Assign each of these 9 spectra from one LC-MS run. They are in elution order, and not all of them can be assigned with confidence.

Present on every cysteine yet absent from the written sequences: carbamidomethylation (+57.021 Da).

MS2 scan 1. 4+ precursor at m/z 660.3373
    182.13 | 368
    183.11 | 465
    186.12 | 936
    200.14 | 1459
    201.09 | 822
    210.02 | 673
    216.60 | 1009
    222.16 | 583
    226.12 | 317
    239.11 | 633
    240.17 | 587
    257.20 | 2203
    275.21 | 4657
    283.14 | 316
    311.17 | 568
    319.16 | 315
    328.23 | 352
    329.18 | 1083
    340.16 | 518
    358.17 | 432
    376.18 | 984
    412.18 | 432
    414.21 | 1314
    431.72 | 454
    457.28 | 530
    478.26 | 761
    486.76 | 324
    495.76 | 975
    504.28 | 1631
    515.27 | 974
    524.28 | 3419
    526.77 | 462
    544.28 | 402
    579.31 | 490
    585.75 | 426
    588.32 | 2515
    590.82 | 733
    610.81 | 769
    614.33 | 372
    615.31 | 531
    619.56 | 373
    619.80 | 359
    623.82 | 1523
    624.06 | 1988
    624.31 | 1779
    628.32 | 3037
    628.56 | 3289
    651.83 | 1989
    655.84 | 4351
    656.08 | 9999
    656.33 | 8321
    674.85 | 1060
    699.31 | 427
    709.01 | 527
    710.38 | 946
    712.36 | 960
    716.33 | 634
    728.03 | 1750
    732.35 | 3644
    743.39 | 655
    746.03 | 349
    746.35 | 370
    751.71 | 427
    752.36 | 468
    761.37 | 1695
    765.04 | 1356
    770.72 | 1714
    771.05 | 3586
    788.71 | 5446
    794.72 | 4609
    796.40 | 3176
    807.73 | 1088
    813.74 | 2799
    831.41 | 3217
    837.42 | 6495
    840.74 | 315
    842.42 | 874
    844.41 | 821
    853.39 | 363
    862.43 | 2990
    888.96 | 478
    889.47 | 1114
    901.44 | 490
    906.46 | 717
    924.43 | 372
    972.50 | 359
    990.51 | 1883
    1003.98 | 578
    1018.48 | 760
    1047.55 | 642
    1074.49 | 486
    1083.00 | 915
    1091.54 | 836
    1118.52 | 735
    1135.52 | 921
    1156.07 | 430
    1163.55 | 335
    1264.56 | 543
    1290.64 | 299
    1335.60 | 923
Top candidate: unidentified

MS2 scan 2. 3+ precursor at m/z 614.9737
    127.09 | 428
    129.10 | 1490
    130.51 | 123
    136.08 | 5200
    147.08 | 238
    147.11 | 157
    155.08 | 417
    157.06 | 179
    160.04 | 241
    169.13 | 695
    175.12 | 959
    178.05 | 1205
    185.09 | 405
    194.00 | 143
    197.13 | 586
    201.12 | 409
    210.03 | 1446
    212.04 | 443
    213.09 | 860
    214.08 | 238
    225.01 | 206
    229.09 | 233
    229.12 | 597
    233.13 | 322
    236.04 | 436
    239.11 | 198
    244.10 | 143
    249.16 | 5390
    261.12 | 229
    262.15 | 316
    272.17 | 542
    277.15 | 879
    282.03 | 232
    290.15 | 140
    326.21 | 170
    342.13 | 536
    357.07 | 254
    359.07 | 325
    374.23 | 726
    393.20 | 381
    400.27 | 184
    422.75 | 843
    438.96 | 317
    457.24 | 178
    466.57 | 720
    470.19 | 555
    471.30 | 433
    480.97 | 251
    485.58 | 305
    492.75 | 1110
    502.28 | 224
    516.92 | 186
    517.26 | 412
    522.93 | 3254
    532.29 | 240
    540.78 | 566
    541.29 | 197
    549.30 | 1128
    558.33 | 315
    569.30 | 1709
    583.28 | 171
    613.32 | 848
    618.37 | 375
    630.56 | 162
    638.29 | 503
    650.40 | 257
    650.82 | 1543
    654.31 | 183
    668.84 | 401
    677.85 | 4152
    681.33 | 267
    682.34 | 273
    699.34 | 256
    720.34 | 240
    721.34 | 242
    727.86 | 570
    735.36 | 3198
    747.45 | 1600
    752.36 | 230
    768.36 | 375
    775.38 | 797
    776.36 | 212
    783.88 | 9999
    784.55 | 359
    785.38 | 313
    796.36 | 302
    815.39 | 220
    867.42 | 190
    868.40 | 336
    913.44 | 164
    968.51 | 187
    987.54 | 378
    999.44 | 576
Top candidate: YIPDEQIAQGPENGRR
Estimated confidence: confident
Chemical formula: C78H123N25O27
Bond coverage: 10 of 15
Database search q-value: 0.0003
Protein's organism: Homo sapiens
Termini: one end was not made by the enzyme
Residues whose order the peaks leave open: Y1-I2, G10-E12, N13-R15
Annotation: y_1 at 175.12, y_4 at 502.28, y_7^2+ at 393.20, y_8^2+ at 457.24, y_9^2+ at 492.75, y_10^2+ at 549.30, y_11^2+ at 613.32, y_12^2+ at 677.85, y_13^2+ at 735.36, y_14^2+ at 783.88, y_14^3+ at 522.93, b_2 at 277.15, y_10-NH3^2+ at 540.78, y_12-H2O^2+ at 668.84, y_14-NH3^2+ at 775.38, b_8-NH3 at 913.44, a_2 at 249.16, int. GP-CO at 127.09, int. GP at 155.08, int. PD-CO at 185.09, int. PD at 213.09, int. EN at 244.10, int. PDE at 342.13, int. PDEQ at 470.19, int. PDEQIA at 654.31, imm. Y at 136.08

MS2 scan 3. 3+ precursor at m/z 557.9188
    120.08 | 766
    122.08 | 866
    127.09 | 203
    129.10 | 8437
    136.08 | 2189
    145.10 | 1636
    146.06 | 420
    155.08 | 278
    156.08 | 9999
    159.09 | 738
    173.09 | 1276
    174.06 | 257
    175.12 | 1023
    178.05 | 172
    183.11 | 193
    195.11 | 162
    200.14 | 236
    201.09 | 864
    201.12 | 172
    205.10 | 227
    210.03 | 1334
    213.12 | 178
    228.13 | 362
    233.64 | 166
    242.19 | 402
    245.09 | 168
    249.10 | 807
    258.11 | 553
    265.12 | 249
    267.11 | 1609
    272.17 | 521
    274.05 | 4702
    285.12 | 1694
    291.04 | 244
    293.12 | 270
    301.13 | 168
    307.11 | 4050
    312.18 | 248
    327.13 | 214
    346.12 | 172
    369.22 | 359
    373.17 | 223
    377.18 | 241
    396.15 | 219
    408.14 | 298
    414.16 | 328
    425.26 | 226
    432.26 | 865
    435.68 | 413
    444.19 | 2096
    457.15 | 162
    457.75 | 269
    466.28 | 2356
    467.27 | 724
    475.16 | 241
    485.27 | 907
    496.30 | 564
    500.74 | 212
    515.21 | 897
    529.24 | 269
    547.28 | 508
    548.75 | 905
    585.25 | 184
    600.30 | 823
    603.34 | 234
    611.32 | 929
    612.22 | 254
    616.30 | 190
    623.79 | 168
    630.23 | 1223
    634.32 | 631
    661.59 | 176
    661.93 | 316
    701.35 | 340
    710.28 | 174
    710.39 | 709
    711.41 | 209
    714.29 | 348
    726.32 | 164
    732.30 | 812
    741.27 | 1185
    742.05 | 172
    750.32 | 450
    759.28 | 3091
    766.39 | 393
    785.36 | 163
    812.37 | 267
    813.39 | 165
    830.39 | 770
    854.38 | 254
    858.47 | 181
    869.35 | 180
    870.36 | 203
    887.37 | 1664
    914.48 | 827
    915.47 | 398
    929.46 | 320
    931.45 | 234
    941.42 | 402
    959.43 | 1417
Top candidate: TAYEDYYYHPPPR
Estimated confidence: probable
Chemical formula: C79H102N18O23
Bond coverage: 8 of 12
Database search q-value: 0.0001
Protein's organism: Homo sapiens
Termini: one end was not made by the enzyme
Residues whose order the peaks leave open: T1-A2, Y3-Y6
Annotation: y_1 at 175.12, y_2 at 272.17, y_3 at 369.22, y_4 at 466.28, y_4^2+ at 233.64, y_5 at 603.34, y_6 at 766.39, y_7 at 929.46, b_2 at 173.09, b_2-H2O at 155.08, a_2 at 145.10, imm. Y at 136.08

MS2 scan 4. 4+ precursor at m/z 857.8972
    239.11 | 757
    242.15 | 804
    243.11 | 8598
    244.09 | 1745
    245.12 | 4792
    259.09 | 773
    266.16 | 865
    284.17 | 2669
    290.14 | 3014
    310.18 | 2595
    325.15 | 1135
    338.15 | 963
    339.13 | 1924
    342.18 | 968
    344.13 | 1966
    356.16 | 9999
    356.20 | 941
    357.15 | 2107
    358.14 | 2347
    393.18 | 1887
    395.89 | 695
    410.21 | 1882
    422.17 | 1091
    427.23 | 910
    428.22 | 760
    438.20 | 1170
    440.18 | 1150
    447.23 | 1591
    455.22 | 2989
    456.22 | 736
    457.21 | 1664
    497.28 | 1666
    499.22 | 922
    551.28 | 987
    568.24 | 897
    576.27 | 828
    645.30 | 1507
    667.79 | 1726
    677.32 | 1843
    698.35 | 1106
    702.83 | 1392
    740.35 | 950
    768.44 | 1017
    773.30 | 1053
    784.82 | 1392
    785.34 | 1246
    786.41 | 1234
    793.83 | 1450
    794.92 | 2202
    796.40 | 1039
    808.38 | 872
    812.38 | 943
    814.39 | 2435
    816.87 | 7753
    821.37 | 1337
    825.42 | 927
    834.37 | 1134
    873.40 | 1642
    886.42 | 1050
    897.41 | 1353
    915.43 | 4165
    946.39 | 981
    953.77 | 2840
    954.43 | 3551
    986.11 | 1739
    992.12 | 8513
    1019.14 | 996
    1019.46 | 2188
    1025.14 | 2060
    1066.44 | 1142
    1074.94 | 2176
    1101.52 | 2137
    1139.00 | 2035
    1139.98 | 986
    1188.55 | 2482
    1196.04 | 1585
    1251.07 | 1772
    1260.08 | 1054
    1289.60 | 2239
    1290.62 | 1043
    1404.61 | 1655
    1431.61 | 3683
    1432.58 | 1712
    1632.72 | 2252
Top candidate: [+43.0058]-ANQVNGNAVQLKEEEEPMDTSSVTHTEHYK
Estimated confidence: likely
Annotation: y_2 at 310.18, y_3 at 447.23, y_4 at 576.27, y_5 at 677.32, y_6 at 814.39, y_7 at 915.43, y_9 at 1101.52, y_9^2+ at 551.28, y_10 at 1188.55, y_11 at 1289.60, y_12 at 1404.61, y_12^2+ at 702.83, y_14 at 1632.72, y_14^2+ at 816.87, y_18^2+ at 1074.94, y_19^2+ at 1139.00, y_25^3+ at 953.77, b_3 at 357.15, b_4 at 456.22, b_8 at 812.38, y_7-H2O at 897.41, y_18-NH3^2+ at 1066.44, y_21-NH3^2+ at 1251.07, b_4-H2O at 438.20, a_4 at 428.22, int. GNA at 243.11, int. NQV at 342.18, int. PMD at 344.13

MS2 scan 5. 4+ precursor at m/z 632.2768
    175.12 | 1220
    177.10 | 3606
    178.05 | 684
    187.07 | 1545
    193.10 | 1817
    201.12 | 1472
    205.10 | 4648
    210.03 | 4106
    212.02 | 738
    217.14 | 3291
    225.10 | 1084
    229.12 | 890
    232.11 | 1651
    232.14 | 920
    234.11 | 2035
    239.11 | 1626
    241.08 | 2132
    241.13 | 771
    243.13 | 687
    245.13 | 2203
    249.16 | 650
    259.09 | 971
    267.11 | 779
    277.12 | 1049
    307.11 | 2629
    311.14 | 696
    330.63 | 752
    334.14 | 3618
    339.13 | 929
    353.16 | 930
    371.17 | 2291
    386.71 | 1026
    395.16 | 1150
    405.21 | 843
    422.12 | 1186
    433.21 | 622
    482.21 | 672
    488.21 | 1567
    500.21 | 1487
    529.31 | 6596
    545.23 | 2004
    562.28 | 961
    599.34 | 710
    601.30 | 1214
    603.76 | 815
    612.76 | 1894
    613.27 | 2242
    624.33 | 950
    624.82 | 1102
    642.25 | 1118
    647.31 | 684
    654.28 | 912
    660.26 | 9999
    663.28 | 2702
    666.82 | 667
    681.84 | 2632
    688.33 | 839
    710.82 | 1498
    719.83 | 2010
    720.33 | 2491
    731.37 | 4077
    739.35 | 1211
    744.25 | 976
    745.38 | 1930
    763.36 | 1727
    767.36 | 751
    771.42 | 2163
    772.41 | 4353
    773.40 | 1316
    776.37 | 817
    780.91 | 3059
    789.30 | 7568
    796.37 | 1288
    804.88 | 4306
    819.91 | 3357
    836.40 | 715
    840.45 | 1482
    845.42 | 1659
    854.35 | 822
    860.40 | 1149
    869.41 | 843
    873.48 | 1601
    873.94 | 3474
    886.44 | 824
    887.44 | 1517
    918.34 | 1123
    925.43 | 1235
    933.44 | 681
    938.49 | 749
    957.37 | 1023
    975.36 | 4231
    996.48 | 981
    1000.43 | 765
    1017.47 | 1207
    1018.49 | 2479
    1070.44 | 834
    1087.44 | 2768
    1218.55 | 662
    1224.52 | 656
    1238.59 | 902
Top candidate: TRDDGDEEGLLTHSEEELEHSQ
Estimated confidence: confident
Chemical formula: C101H156N30O46
Bond coverage: 14 of 21
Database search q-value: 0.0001
Protein's organism: Homo sapiens
Termini: one end was not made by the enzyme
Residues whose order the peaks leave open: T1-D4, E15-L18, S21-Q22
Annotation: y_2 at 234.11, y_3 at 371.17, y_4 at 500.21, y_8 at 1000.43, y_9 at 1087.44, y_10 at 1224.52, y_10^2+ at 612.76, y_11^2+ at 663.28, y_12^2+ at 719.83, y_13^2+ at 776.37, y_14^2+ at 804.88, y_15^2+ at 869.41, b_4 at 488.21, b_5 at 545.23, b_6 at 660.26, b_6^2+ at 330.63, b_7 at 789.30, b_7^2+ at 395.16, b_8 at 918.34, b_9 at 975.36, b_13^2+ at 720.33, y_3-H2O at 353.16, y_4-H2O at 482.21, y_7-NH3 at 854.35, y_10-H2O^2+ at 603.76, y_11-H2O^2+ at 654.28, y_12-H2O^2+ at 710.82, y_13-H2O^2+ at 767.36, y_14-NH3^2+ at 796.37, y_15-H2O^2+ at 860.40, b_2-NH3 at 241.13, b_6-H2O at 642.25, b_9-H2O at 957.37, b_10-H2O at 1070.44, y_10^2+ iso1 at 613.27

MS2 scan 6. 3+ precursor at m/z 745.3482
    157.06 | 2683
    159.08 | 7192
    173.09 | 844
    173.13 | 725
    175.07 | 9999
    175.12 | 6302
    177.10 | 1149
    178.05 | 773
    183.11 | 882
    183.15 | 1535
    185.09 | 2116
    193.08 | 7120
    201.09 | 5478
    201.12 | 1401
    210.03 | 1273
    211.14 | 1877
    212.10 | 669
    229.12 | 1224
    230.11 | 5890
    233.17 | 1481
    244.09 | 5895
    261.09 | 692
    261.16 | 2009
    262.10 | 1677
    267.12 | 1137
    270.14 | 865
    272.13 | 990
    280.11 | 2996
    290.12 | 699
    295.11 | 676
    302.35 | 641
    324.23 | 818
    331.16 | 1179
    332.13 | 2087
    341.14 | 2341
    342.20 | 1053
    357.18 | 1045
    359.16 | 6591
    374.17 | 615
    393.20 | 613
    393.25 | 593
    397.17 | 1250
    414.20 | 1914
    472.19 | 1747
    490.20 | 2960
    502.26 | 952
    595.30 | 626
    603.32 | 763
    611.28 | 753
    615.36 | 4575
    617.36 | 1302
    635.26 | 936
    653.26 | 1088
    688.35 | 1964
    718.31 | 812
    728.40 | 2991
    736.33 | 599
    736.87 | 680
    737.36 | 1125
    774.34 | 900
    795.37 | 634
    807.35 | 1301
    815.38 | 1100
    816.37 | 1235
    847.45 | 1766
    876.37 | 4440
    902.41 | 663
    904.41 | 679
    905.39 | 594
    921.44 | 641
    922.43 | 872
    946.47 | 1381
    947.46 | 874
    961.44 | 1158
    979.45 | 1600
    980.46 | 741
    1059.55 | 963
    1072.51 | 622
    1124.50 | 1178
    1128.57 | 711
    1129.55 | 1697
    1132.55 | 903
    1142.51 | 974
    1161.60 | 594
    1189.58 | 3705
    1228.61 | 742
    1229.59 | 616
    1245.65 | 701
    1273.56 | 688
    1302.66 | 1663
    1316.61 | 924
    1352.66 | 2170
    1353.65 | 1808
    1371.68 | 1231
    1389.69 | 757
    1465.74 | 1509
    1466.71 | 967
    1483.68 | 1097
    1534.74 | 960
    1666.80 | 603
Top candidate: SAAEMYGSVTEHPSPSPLLSSS
Estimated confidence: probable
Chemical formula: C95H148N24O36S
Bond coverage: 8 of 21
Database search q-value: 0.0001
Protein's organism: Homo sapiens
Termini: one end was not made by the enzyme
Residues whose order the peaks leave open: S1-A2, G7-L18
Annotation: y_2 at 193.08, y_3 at 280.11, y_4 at 393.20, b_2 at 159.08, b_3 at 230.11, b_4 at 359.16, b_5 at 490.20, b_6 at 653.26, y_2-H2O at 175.07, y_3-H2O at 262.10, b_3-H2O at 212.10, b_4-H2O at 341.14, b_5-H2O at 472.19, b_16-H2O^2+ at 807.35, a_4 at 331.16, int. AAE at 272.13, int. PLL at 324.23, int. AEM at 332.13

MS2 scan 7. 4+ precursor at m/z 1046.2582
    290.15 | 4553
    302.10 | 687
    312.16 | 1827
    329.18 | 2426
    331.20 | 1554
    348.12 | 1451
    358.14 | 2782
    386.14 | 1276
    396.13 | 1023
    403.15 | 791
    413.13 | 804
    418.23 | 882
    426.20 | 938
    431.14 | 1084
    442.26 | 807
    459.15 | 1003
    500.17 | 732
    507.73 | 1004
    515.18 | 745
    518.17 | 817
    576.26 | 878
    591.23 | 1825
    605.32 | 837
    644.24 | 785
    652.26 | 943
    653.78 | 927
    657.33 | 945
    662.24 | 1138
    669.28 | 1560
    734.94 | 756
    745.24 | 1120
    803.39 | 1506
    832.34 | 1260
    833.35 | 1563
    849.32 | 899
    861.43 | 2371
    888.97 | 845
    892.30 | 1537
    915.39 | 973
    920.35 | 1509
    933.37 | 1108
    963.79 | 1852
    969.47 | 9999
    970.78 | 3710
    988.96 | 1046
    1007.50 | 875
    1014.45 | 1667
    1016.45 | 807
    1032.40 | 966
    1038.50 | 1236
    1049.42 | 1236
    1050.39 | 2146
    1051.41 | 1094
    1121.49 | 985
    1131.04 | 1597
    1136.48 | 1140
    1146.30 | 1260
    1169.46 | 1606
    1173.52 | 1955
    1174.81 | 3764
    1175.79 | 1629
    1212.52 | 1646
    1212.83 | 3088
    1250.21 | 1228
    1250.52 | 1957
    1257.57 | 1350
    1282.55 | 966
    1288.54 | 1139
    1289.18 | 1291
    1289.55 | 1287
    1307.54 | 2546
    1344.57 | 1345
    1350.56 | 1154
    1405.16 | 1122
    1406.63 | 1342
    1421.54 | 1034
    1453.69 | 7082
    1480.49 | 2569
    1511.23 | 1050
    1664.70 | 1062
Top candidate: NENPVDYTVQIPPSTTYAITPMKRPMEEDGEEKSPSK isolated at M+3
Estimated confidence: probable
Chemical formula: C180H284N46O64S2
Bond coverage: 9 of 36
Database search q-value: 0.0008
Protein's organism: Homo sapiens
Residues whose order the peaks leave open: N1-N3, P4-D6, T8-I11, P13-I19, T20-D29, G30-K33, P35-K37
Annotation: y_3 at 331.20, y_4 at 418.23, y_8 at 861.43, y_18^2+ at 1038.50, y_25^2+ at 1405.16, y_26^2+ at 1453.69, y_26^3+ at 969.47, b_3 at 358.14, b_6 at 669.28, b_7 at 832.34, y_6-H2O^2+ at 329.18, b_6-NH3 at 652.26, b_8-H2O at 915.39, b_9-H2O at 1014.45, int. EDG at 302.10, int. PVD at 312.16, int. NPVD at 426.20, int. EEDG at 431.14, int. TVQI at 442.26, int. PVDYT at 576.26, b_7 iso1 at 833.35

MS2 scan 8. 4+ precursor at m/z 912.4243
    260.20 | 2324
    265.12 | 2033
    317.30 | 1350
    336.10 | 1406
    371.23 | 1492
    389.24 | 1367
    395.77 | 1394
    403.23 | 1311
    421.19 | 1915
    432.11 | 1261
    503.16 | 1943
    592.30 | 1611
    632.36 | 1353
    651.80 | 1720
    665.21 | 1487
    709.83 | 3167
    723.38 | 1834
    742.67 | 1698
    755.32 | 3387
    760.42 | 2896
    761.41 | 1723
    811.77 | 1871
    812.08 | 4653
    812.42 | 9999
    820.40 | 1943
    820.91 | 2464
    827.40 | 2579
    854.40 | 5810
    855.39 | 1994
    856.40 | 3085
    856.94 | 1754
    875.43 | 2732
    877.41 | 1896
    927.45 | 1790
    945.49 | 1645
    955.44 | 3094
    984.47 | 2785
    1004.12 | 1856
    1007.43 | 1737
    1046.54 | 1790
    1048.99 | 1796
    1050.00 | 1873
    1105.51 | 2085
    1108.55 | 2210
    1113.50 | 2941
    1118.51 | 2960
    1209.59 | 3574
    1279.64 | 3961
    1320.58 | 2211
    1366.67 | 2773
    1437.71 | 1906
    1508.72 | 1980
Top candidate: SRCFGFVTYSNVEEADAAMAASPHAVDGNTVELK isolated at M+3
Estimated confidence: possible
Next best: SRCFGFVTYSN[+0.9840]VEEADAAMAASPHAVDGNTVELK isolated at M+2 (unlikely)
The extra dalton could be deamidation or an isotope peak.
Protein's organism: Homo sapiens
Annotation for the leading candidate: y_2 at 260.20, y_3 at 389.24, y_7 at 760.42, y_8 at 875.43, y_12 at 1279.64, y_13 at 1366.67, y_14 at 1437.71, y_16^2+ at 820.40, y_20^2+ at 984.47, y_21^2+ at 1048.99, y_22^2+ at 1113.50, y_22^3+ at 742.67, b_6 at 755.32, b_7 at 854.40, b_8 at 955.44, b_9 at 1118.51, b_12^2+ at 709.83, y_3-H2O at 371.23, a_8 at 927.45, y_16^2+ iso1 at 820.91

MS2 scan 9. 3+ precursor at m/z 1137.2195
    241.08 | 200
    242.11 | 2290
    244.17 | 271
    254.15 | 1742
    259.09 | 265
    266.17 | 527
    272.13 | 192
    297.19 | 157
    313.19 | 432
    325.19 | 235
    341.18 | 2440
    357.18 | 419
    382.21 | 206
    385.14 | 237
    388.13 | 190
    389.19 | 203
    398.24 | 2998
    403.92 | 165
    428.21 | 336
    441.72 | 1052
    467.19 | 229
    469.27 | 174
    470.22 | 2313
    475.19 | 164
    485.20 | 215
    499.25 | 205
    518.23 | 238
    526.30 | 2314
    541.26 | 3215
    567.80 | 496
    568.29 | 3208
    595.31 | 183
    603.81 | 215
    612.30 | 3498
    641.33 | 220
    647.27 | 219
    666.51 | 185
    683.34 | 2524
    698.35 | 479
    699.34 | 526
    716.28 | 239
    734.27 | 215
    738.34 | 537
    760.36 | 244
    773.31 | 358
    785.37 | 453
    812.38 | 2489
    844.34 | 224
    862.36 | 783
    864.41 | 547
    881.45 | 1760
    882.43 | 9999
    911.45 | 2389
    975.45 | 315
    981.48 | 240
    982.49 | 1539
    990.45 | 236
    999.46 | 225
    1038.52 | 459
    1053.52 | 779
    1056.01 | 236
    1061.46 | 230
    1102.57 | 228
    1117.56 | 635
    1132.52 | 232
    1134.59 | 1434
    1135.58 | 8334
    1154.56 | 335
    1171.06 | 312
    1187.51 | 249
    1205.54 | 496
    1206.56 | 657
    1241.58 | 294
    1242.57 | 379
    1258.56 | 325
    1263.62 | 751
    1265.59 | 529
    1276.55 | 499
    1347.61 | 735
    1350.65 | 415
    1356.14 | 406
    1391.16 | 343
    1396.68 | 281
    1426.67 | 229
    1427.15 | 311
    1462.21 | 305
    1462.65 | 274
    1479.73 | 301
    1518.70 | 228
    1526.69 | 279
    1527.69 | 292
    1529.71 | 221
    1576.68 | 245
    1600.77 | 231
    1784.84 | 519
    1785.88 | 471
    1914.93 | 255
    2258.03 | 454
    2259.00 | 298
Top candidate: no reliable match

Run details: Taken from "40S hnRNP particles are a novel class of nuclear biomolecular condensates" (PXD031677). Sampled organism(s): Homo sapiens. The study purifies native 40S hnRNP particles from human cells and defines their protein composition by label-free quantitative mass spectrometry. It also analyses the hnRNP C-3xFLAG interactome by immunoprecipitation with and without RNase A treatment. Proteins were subjected to digestion with trypsin.